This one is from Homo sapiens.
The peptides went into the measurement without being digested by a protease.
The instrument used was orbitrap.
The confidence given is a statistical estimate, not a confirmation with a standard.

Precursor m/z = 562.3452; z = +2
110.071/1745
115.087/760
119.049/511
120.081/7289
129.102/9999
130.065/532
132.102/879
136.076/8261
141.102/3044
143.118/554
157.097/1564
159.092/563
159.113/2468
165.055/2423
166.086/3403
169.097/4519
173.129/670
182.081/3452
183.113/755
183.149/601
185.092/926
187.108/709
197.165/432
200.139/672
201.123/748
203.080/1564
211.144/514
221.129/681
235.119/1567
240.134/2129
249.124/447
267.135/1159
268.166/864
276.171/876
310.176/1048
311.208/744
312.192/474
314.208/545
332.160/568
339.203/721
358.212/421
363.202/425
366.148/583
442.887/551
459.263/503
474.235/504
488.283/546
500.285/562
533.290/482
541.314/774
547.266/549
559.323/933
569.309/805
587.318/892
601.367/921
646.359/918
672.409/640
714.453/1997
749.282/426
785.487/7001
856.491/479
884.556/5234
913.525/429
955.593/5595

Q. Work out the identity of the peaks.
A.
- 132.102: y1
- 141.102: a2
- 169.097: b2
- 240.134: b3
- 268.166: int PAV
- 311.208: a4
- 339.203: b4
- 488.283: y4
- 601.367: y5
- 714.453: y6
- 785.487: y7
- 884.556: y8
- 955.593: y9

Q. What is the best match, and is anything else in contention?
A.
- APAVALLREAL	99%